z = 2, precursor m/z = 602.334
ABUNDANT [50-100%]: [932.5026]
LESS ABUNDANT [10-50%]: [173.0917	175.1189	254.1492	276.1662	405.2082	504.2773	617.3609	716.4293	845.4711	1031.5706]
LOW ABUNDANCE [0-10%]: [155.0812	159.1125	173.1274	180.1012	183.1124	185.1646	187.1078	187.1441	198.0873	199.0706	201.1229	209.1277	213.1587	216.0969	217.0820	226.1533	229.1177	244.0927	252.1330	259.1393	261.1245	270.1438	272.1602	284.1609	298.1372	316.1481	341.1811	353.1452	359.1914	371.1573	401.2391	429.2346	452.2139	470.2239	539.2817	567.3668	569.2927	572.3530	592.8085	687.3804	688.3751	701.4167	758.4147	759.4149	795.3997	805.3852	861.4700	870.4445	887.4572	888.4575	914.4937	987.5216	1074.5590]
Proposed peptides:
1. ATVSEVLVETR: secure
Modified residues: none | Molecular formula: C51H90N14O19 | Intensity explained: 77% | Bond coverage: 9 of 10 | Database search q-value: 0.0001 | Protein match: Uncharacterized protein LOC104236209 (LOC104236209, A0A1U7XPH9) | Location: 269-279 | Neutral mass: 1202.653 Da | Residues the ladder does not order: A1-T2
Ion assignments:
175.1189	y1
276.1662	y2
405.2082	y3
504.2773	y4
617.3609	y5
716.4293	y6
845.4711	y7
932.5026	y8
1031.5706	y9
173.0917	b2
272.1602	b3
359.1914	b4
259.1393	y2-NH3
914.4937	y8-H2O
155.0812	b2-H2O
254.1492	b3-H2O
341.1811	b4-H2O
470.2239	b5-H2O
569.2927	b6-H2O
159.1125	internal-VS-CO
173.1274	internal-TV-CO
183.1124	internal-TV-H2O
185.1646	internal-VL-CO
187.1078	internal-VS
199.0706	internal-SE-H2O
201.1229	internal-TV
213.1587	internal-VL
217.0820	internal-SE
229.1177	internal-EV
298.1372	internal-VSE-H2O
316.1481	internal-VSE
429.2346	internal-SEVL

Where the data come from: The sample material stems from Nicotiana benthamiana. Sample conditions: material: leaf; treatment: biotin labelling; extract: streptavidin enrichment of biotinylated proteins. Digest: trypsin. Instrument: Q Exactive, HCD.